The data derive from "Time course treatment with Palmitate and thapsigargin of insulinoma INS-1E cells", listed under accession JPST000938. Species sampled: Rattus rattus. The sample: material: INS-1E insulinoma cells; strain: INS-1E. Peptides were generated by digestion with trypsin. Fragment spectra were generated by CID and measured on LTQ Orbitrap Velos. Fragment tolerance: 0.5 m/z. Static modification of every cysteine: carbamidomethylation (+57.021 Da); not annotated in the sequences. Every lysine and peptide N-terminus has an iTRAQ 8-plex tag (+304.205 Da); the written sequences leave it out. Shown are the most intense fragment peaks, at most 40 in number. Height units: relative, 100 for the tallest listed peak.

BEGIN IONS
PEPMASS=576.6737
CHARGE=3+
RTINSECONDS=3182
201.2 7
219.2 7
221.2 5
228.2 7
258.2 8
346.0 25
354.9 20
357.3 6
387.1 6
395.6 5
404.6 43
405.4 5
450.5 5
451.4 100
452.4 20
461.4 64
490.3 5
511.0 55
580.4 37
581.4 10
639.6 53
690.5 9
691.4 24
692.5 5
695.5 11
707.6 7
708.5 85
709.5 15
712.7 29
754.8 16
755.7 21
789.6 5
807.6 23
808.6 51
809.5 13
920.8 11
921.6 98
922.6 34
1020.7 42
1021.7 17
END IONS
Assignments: y3++ at 354.9, y4++ at 404.6, y1+ at 451.4, b6++ at 511.0, y2+ or b2+ at 580.4, b8++ at 639.6, y3-H2O+ at 690.5, y3-NH3+ at 691.4, y3-NH3+ M+1 at 692.5, b3+ at 695.5, y3+ at 708.5, y3+ M+1 at 709.5, y4-H2O+ at 789.6, y4+ at 807.6, b4+ at 808.6, b4+ M+1 at 809.5, y5+ at 920.8, b5+ at 921.6, b5+ M+1 at 922.6, b6+ at 1020.7, b6+ M+1 at 1021.7
Shortlist:
* FQDLLVQEK, very high, 99%
Modifications: only the fixed ones | Monoisotopic mass: 1727.0079 Da | Precursor mass error: -5.0 ppm | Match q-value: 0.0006 | Protein match: Serine/threonine-protein kinase Chk2 (Chek2, A6J285)